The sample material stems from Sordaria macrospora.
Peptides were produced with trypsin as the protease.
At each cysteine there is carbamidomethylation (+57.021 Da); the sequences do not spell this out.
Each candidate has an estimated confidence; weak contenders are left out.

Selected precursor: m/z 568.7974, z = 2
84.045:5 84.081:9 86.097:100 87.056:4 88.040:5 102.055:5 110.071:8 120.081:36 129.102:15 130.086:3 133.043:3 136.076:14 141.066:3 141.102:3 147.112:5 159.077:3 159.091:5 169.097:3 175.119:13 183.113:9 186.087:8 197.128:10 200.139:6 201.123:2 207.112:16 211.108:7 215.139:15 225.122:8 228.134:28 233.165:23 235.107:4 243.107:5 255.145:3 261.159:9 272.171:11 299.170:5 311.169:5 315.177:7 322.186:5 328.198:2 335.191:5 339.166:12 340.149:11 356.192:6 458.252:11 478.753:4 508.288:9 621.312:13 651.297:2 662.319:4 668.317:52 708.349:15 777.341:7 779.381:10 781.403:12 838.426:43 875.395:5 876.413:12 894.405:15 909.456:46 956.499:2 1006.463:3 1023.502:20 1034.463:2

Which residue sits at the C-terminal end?
The residue is arginine (R).

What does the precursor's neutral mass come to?
By the relation M = (m/z − 1.00728) × 2, M is 1135.580 Da.

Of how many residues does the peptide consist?
10 residues.

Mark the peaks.
imm(L/I) (86.10), y(5) (668.32), y(8) (909.46), y(7) (838.43), imm(F) (120.08), b(2) (228.13), y(9) (1023.50), y(1) (175.12), b(4)-NH3 (339.17), y(6) (781.40), y(4) (508.29), int NA (186.09), b(2)-NH3 (211.11), a(2) (200.14), b(4) (356.19), y(2) (322.19), b(3) (299.17), int NAG (243.11), imm(N) (87.06), y(9)-NH3 (1006.46), imm(C(cam)) (133.04), y(5)-NH3 (651.30), a(4) (328.20)

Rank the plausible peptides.
- INAGICSVFR (prob. 99%)
Likely interfering peptide: ELDASYWPR, charge 2, m/z 568.77; its peaks: y(2) (272.17), y(3) (458.25), y(4) (621.31), y(5) (708.35), y(6) (779.38), y(7) (894.41)